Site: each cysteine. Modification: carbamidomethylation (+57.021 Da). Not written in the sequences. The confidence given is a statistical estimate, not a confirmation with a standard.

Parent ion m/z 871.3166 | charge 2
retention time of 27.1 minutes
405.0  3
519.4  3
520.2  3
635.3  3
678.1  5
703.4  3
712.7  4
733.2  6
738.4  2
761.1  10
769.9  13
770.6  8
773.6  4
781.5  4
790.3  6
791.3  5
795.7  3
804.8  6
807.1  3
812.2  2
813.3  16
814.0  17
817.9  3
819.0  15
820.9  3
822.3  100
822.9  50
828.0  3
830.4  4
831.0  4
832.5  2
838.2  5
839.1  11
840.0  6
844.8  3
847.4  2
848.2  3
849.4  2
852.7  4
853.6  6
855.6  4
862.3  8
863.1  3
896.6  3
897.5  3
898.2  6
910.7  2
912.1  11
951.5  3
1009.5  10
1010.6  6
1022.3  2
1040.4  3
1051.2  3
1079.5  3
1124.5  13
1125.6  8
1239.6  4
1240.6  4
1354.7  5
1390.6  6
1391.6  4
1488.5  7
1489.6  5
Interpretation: RPPPAM[+15.9949]DDLDDDS[+79.9663]DS (99%)
Mods: oxidation on M6 and phosphorylation on S13 | Monoisotopic mass: 1740.6186 Da | Observed mass: 1740.619 Da
Assigned peaks: 405.0 = y4-H3PO4; 519.4 = b5; 520.2 = y5-H3PO4; 635.3 = y6-H3PO4; 733.2 = y6; 761.1 = b13++; 769.9 = b14-H3PO4++; 781.5 = b7; 819.0 = b14++; 822.3 = parent-H3PO4++; 896.6 = b8; 1009.5 = b9; 1010.6 = b9 isotope; 1124.5 = b10; 1125.6 = b10 isotope; 1239.6 = b11; 1354.7 = b12; 1390.6 = y13-H3PO4; 1488.5 = y13; 1489.6 = y13 isotope

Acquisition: Sampled organism(s): Mus musculus. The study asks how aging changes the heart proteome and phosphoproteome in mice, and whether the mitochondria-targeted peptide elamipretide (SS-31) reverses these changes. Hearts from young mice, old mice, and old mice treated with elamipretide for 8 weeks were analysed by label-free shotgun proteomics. Conditions of this sample: material: heart; extract: phosphopeptide enrichment (Fe-IMAC); method: LTQ Orbitrap Velos, CID ion trap MS/MS. The proteins had been digested by trypsin. How were the ions fragmented? By CID. Fragment masses are of low resolution, good to about 0.5 m/z.